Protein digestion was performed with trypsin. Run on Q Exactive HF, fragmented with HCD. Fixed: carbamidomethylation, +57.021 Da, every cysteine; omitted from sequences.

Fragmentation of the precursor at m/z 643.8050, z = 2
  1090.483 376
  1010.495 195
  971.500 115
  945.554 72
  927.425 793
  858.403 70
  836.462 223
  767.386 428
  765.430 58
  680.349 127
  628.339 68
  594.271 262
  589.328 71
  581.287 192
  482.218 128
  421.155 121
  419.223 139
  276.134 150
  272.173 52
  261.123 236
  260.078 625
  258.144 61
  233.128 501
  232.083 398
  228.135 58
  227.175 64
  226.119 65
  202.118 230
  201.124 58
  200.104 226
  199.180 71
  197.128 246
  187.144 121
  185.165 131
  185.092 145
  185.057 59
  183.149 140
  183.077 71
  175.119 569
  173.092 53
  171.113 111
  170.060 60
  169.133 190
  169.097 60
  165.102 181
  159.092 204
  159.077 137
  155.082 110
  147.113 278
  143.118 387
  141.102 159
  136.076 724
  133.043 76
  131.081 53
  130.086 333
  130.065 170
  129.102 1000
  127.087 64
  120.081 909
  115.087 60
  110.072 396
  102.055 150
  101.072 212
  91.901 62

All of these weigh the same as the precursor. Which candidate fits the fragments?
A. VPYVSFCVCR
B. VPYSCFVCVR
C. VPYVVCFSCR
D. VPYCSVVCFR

It is D, VPYCSVVCFR. Match counts for b and y ions: 5 for A, 6 for B, 5 for C and 9 for D.

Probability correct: 99%
Annotation: y1 +R 175.119, y3 +CF 482.218, y4 +V 581.287, y5 +V 680.349, y6 +S 767.386, y7 +C 927.425, y8 +Y 1090.483, y9 2+ +P 594.271, b2 +VP 197.128, a2 169.133, internal-PYC 421.155, imm(F) 120.081, imm(C(cam)) 133.043, imm(Y) 136.076